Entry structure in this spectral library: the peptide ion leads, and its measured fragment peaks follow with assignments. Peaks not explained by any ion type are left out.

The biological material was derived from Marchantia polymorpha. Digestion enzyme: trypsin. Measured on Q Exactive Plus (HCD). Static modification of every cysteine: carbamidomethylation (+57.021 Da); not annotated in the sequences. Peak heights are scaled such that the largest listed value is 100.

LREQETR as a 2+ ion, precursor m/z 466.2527
801.383, 11% <y6-NH3+>; 757.383, 9% <b6+>;
739.376, 3% <b6-H2O+>; 729.387, 5% <a6+>;
662.309, 24% <y5+>; 656.336, 60% <b5+>;
644.297, 5% <y5-H2O+>; 639.310, 2% <b5-NH3+>;
628.340, 21% <a5+>; 533.266, 8% <y4+>;
527.293, 8% <b4+>; 457.739, 25% <p-NH3++>;
457.247, 7% <p-H2O++>; 409.709, 3% <y6++>;
405.209, 4% <y3+>; 401.197, 9% <y6-NH3++>;
399.234, 4% <b3+>; 382.206, 2% <b3-NH3+>;
276.166, 100% <y2+>; 270.192, 5% <b2+>;
259.139, 7% <y2-NH3+>; 253.166, 21% <b2-NH3+>;
175.119, 45% <y1+>; 158.092, 12% <y1-NH3+>;
112.087, 10% <imm R-NH3>
P(correct): 0.99

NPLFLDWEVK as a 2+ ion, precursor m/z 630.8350
1049.563, 29% <y8+>; 936.480, 100% <y7+>;
789.412, 52% <y6+>; 676.328, 34% <y5+>;
621.830, 5% <p-H2O++>; 586.323, 3% <PLFLD internal>;
573.813, 19% <y9++>; 561.302, 30% <y4+>;
544.237, 8% <LDWE internal>; 472.254, 7% <b4+>;
455.228, 7% <b4-NH3+>; 444.261, 3% <a4+>;
431.156, 9% <DWE internal>; 415.195, 5% <LDW internal>;
376.185, 7% <FLD internal>; 375.224, 9% <y3+>;
357.212, 7% <y3-H2O+>; 325.186, 43% <b3+>;
316.128, 7% <WE internal>; 308.159, 44% <b3-NH3+>;
307.176, 16% <b3-H2O+>; 302.113, 5% <DW internal>;
297.191, 3% <a3+>; 261.159, 7% <LF internal>;
246.180, 36% <y2+>; 233.164, 12% <LF-CO internal>;
228.170, 4% <y2-H2O+>; 212.102, 30% <b2+>;
211.144, 18% <PL internal>; 195.076, 16% <b2-NH3+>;
184.108, 17% <a2+>; 183.149, 27% <PL-CO internal>;
159.091, 6% <imm W>; 147.112, 27% <y1+>;
130.086, 12% <y1-NH3+>; 129.102, 12% <y1-H2O+>;
120.081, 17% <imm F>; 102.055, 3% <imm E>
P(correct): 0.99

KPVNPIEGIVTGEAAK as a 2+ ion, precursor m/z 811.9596
1494.810, 20% <y15+>; 1476.806, 10% <b15+>;
1405.747, 15% <b14+>; 1397.748, 19% <y14+>;
1334.708, 15% <b13+>; 1298.690, 43% <y13+>;
1184.649, 100% <y12+>; 1087.592, 7% <y11+>;
1047.612, 19% <b10+>; 974.512, 24% <y10+>;
948.546, 18% <b9+>; 845.466, 25% <y9+>;
802.952, 78% <p-H2O++>; 788.444, 5% <y8+>;
778.440, 12% <b7+>; 747.908, 30% <y15++>;
675.363, 16% <y7+>; 667.868, 5% <b13++>;
649.851, 5% <y13++>; 649.400, 8% <b6+>;
609.360, 7% <PIEGIV internal>; 594.340, 13% <b12-H2O++>;
592.831, 9% <y12++>; 576.296, 22% <y6+>;
524.311, 10% <b10++>; 475.252, 12% <y5+>;
439.266, 25% <b4+>; 422.237, 44% <b4-NH3+>;
418.231, 8% <y4+>; 325.221, 36% <b3+>;
325.186, 9% <NPI internal>; 311.168, 21% <PVN internal>;
307.211, 38% <b3-H2O+>; 289.185, 31% <y3+>;
288.118, 9% <TGE internal>; 226.154, 16% <b2+>;
218.149, 30% <y2+>; 200.138, 6% <y2-H2O+>;
197.128, 7% <PV internal>; 187.070, 6% <EG internal>;
171.113, 5% <GI internal>; 169.133, 6% <PV-CO internal>;
147.112, 35% <y1+>; 143.118, 6% <GI-CO internal>;
130.086, 16% <y1-NH3+>; 129.102, 42% <y1-H2O+>;
102.055, 6% <imm E>
P(correct): 0.99